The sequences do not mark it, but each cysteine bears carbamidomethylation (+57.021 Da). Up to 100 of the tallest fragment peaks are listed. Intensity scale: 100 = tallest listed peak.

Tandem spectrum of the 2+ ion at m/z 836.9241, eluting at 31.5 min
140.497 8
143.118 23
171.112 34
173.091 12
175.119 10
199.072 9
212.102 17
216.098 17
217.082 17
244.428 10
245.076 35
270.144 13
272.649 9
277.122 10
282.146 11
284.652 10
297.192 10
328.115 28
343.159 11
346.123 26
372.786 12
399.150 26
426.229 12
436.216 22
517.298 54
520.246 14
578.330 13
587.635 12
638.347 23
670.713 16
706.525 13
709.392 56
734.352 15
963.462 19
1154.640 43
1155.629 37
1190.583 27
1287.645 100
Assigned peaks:
1287.645 → y12+
171.112 → b2+
1190.583 → y11+
143.118 → a2+
963.462 → y8+
212.102 → int(PGG)
734.352 → y6+
175.119 → y1+
Top hit: AVSQPGGLQTGTTWNR [strong, 90%]
Mods: none
Calculated monoisotopic mass: 1671.8329 Da
Matched intensity: 29%
Bonds covered: 6 of 15
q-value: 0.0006

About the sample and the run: Source species: Madurella mycetomatis. Proteolysis: trypsin. Instrument: Q Exactive (fragmentation by HCD).